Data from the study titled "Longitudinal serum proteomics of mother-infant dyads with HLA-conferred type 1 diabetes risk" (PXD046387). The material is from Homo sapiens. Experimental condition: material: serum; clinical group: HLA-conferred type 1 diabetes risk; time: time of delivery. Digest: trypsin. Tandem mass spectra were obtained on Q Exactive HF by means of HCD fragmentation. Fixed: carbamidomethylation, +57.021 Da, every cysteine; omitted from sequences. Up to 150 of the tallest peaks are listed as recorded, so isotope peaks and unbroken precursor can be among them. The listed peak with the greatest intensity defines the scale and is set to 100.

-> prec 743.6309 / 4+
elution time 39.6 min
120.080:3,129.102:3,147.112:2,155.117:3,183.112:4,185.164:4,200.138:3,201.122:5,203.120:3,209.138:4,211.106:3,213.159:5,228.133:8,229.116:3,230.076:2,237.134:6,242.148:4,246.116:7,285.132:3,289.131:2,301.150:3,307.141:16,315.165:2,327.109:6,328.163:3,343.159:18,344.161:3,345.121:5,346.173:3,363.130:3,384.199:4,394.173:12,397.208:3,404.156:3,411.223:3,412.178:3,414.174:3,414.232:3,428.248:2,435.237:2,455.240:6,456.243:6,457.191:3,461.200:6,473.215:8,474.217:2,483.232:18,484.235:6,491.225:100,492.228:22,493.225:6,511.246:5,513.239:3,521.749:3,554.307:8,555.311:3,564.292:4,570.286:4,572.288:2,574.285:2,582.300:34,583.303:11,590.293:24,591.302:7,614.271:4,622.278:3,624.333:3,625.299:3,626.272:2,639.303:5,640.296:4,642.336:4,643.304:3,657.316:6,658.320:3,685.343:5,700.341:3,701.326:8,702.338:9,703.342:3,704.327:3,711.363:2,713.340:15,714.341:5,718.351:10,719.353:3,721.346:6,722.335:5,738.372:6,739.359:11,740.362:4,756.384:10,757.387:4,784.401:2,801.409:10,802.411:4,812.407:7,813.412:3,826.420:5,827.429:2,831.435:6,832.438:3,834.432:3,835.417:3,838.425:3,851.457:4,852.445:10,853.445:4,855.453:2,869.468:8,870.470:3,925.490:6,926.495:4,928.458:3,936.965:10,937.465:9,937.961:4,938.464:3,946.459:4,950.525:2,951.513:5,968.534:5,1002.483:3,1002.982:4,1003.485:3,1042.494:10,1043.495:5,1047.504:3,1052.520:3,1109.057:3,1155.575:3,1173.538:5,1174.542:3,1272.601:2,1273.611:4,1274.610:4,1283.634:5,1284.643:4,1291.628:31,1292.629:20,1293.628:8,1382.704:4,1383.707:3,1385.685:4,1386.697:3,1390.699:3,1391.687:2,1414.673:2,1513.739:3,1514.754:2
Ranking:
1. LNDLNSVLVMPTFHVPFTDLQVPSCK: 99%
Modified residues: only the fixed ones; Calculated monoisotopic mass: 2970.4983 Da; Cleavages seen: 20 of 25; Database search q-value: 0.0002; Observed mass: 2970.494 Da; Order not shown by the fragments: L1-N2, P11-H14, P16-F17
Peaks accounted for: 491.225 [y4] | 582.300 [internal PTFHV] | 1291.628 [y11] | 590.293 [y5] | 492.228 [y4 M+1] | 1292.629 [y11 M+1] | 483.232 [internal PTFH] | 343.159 [b3] | 307.141 [y2] | 394.173 [y3] | 739.359 [b7-NH3] | 583.303 [internal PTFHV M+1] | 852.445 [b8-NH3] | 718.351 [y6] | 936.965 [y16 2+] | 756.384 [b7] | 801.409 [y21 3+] | 937.465 [y16 2+ M+1] | 702.338 [internal PFTDLQ] | 701.326 [y6-NH3] | 869.468 [b8] | 1293.628 [y11 M+2] | 473.215 [y4-H2O] | 228.133 [b2] | 246.116 [y4 2+] | 461.200 [internal PFTD] | 237.134 [internal HV] | 657.316 [b6] | 327.109 [internal PSC-H2O] | 456.243 [b4] | 484.235 [internal PTFH M+1] | 831.435 [y7] | 738.372 [b7-H2O] | 213.159 [internal VL] | 951.513 [b9-NH3] | 345.121 [internal PSC] | 639.303 [b6-H2O] | 201.122 [internal DL-CO] | 968.534 [b9] | 937.961 [y16 2+ M+2] | 1002.982 [y17 2+ M+1] | 851.457 [b8-H2O] | 853.445 [b8-NH3 M+1] | 185.164 [internal VL-CO] | 757.387 [b7 M+1] | 384.199 [internal FHV] | 946.459 [y8] | 242.148 [internal LQ] | 209.138 [internal HV-CO] | 1273.611 [y11-H2O] | 1274.610 [y11-H2O M+1] | 570.286 [b5] | 740.362 [b7-NH3 M+1] | 1002.483 [y17 2+] | 870.470 [b8 M+1] | 719.353 [y6 M+1] | 285.132 [internal FH] | 703.342 [internal PFTDLQ M+1] | 938.464 [y16 2+ M+3] | 1390.699 [y12] | 229.116 [internal DL] | 700.341 [y6-H2O] | 120.080 [Imm-F] | 832.438 [y7 M+1] | 200.138 [a2] | 328.163 [internal PTF-H2O] | 1047.504 [y9] | 301.150 [internal NSV] | 346.173 [internal PTF] | 1003.485 [y17 2+ M+2] | 129.102 [y1-H2O] | 344.161 [b3 M+1] | 658.320 [b6 M+1] | 211.106 [b2-NH3] | 414.232 [internal LNSV] | 928.458 [y8-H2O] | 572.288 [y5-H2O] | 230.076 [internal ND] | 428.248 [a4] | 147.112 [y1] | 289.131 [y2-H2O] | 315.165 [a3] | 574.285 [internal PFTDL] | 950.525 [b9-H2O] | 474.217 [y4-H2O M+1]